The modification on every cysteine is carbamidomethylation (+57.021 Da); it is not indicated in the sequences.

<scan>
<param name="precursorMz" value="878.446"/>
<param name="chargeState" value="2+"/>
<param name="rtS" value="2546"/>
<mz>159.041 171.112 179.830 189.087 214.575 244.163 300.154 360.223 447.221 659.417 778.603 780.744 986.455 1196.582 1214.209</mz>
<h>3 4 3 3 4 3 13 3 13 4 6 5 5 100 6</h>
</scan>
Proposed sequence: VAEFIPLAQQSCQHK (high, 90%)
Mods: only the fixed ones | Formula: C77H122N22O23S | Calculated mass: 1754.8774 Da | Explained intensity: 74%
Fragment assignments:
1196.582	y10
171.112	b2
300.154	b3
447.221	b4

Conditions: Taxon: Paramecium tetraurelia. Enzyme: trypsin. Analysis was carried out on timsTOF Pro 2.